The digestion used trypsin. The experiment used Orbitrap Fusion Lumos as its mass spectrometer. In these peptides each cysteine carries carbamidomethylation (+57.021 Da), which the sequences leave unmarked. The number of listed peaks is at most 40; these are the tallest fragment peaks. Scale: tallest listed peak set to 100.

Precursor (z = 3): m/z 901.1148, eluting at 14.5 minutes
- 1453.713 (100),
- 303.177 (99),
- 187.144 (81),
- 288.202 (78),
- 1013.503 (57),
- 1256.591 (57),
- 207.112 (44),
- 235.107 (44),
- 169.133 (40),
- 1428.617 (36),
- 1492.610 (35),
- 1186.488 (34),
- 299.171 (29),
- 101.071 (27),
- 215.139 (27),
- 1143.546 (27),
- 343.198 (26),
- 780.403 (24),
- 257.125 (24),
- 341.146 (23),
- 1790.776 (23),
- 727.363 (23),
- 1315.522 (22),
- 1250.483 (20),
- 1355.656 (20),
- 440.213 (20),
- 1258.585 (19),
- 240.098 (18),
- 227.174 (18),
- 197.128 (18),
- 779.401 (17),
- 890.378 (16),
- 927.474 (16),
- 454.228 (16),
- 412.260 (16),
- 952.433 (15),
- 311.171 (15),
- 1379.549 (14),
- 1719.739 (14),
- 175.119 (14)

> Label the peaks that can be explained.
Q immonium: 101.071
y1: 175.119
a2: 187.144
b2-H2O: 197.128
b2: 215.139
LAN internal: 299.171
y2: 303.177
b3: 343.198
b4-NH3: 454.228
y7: 890.378
y16++: 952.433
y10-CH4SO: 1186.488
y10: 1250.483
y11-CH4SO: 1315.522
y12-CH4SO: 1428.617
y12: 1492.610
y14: 1719.739
y15: 1790.776

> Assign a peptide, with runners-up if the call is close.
{"TIQQTLILANILEACEHM[+15.9949]TSDQR": "99%"}

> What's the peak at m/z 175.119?
mz=175.119; ion=y1; description=the last residue (R), charge 1+

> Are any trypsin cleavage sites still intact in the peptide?
None.